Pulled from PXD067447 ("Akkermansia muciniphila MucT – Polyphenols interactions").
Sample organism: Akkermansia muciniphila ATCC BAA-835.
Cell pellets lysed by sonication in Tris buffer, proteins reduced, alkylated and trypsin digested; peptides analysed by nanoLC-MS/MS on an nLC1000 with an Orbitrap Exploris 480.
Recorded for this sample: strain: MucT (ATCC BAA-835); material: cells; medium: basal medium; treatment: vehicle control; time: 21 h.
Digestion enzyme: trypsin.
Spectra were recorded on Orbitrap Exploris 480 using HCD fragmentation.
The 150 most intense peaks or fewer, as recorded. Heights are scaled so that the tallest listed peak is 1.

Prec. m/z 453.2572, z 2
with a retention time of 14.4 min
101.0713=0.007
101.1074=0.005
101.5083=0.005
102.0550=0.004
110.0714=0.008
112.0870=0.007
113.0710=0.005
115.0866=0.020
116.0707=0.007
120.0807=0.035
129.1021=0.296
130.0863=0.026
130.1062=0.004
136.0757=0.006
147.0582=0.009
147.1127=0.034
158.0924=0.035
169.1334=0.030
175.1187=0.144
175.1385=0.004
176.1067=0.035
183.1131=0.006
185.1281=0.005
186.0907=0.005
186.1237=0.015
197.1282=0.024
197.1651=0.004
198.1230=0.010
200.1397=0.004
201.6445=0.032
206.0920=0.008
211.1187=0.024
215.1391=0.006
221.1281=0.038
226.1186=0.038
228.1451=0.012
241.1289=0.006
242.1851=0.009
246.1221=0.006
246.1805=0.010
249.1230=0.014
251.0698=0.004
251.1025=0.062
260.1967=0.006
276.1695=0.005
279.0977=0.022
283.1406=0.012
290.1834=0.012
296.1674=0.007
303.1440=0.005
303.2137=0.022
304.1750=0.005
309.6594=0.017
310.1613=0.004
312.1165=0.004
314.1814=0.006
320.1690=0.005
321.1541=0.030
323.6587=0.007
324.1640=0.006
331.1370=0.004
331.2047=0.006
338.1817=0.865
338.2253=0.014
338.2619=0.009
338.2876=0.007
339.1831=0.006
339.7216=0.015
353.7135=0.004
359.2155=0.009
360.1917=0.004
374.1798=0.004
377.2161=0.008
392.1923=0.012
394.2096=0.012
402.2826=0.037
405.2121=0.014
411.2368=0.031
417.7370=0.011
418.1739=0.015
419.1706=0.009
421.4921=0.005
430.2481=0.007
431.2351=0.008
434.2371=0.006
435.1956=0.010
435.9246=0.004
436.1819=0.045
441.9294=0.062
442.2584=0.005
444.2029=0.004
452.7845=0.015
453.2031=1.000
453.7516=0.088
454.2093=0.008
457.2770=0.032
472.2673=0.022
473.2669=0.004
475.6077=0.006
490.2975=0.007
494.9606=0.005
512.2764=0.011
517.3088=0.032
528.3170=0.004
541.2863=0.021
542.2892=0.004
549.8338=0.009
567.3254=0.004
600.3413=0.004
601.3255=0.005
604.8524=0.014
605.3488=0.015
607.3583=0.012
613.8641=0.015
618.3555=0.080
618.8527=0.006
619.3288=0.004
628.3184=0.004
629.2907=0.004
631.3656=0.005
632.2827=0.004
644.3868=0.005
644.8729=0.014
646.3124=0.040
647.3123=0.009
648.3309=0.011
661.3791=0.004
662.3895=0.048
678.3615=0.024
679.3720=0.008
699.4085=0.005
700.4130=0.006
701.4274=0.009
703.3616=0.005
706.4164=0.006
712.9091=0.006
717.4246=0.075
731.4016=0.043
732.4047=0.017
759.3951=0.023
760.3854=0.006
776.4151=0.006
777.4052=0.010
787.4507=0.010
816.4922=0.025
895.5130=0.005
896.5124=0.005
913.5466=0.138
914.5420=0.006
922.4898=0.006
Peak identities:
101.1074 → imm K
112.0870 → imm R-NH3
120.0807 → imm F
129.1021 → y1-H2O
130.0863 → y1-NH3
130.1062 → y1-H2O isotope
147.1127 → y1
211.1187 → b2-NH3
228.1451 → b2
242.1851 → y2-H2O
260.1967 → y2
323.6587 → b5^2+
417.7370 → y6^2+
472.2673 → b4
473.2669 → b4 isotope
629.2907 → b5-NH3
646.3124 → b5
647.3123 → b5 isotope
678.3615 → y5
731.4016 → a6
732.4047 → a6 isotope
759.3951 → b6
Ranked matches:
1. ARPFC[Propionamide]LK | 0.40